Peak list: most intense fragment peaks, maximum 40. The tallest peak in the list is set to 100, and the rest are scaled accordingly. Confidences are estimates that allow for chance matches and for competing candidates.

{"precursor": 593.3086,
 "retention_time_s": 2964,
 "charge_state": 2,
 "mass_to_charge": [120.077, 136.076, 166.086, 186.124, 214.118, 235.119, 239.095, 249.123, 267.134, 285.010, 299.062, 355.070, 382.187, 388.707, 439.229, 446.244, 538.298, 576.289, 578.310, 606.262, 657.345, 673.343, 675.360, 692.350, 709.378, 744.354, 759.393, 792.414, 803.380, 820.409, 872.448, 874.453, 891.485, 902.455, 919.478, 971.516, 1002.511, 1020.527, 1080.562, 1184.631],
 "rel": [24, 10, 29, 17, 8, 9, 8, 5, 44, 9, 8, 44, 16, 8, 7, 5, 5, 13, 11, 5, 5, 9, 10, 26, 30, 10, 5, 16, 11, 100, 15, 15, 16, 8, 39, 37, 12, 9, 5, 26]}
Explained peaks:
- 166.086: y1
- 267.134: y2
- 382.187: b3
- 578.310: b5
- 692.350: b6
- 820.409: b7
- 919.478: b8
- 1020.527: b9
- 249.123: y2-H2O
- 803.380: b7-NH3
- 902.455: b8-NH3
- 1002.511: b9-H2O
- 792.414: a7
- 891.485: a8
- 186.124: internal VN-CO
- 214.118: internal VN
- 235.119: internal PH
- 439.229: internal PVNQ
- 538.298: internal PVNQV
- 673.343: internal PHPVNQ
Match: FPHPVNQVTF
Conf.: 99%
Modifications: none | Chemical formula: C57H80N14O14 | Monoisotopic mass: 1184.5978 Da | Precursor error: +4.0 ppm | Explained intensity: 58% | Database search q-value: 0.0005 | Stretches of unproven order: F1-H3, P4-V5

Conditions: Organism(s): Homo sapiens. Sample conditions: strain: C1R.B*35:01; material: B-lymphoblastoid cells; genotype: transfected with HLA-B*35:01; treatment: uninfected; extract: HLA class I peptides immunopurified with W6/32 antibody; fraction: pool 2. The peptides were analyzed without enzymatic digestion. The mass spectrometer was Q Exactive.